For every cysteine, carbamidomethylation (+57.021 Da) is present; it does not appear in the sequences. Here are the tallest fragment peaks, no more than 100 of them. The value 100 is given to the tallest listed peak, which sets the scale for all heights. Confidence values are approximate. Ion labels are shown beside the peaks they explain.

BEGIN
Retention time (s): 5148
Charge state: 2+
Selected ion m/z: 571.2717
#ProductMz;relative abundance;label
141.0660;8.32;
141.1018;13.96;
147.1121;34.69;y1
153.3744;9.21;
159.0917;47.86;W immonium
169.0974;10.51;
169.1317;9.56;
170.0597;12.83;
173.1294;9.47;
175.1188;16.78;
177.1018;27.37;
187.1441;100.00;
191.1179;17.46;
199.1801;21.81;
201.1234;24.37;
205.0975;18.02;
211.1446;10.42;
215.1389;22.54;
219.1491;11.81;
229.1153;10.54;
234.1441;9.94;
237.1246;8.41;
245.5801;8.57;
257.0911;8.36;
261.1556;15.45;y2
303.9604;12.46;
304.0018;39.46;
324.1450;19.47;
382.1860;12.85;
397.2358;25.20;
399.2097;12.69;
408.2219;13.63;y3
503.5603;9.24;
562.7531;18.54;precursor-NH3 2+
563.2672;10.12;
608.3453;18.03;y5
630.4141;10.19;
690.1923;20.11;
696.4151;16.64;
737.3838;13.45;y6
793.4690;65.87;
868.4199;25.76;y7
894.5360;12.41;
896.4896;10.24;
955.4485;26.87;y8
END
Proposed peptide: WSMESIFNK 0.99
Modified residues: none
Monoisotopic mass: 1140.5274 Da
Precursor mass error: +1.3 ppm
Bond coverage: 7 of 8
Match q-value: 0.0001
Protein: Gamma-parvin (PARVG, A0A3Q1MWG8)
Measured neutral mass: 1140.529 Da
Order taken from the database: S5-I6

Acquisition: Organism of origin: Bos taurus. Sample conditions: material: testes parenchyma. Protein digestion was performed with trypsin. The peptide ions were fragmented by HCD; the mass spectrometer was Q Exactive.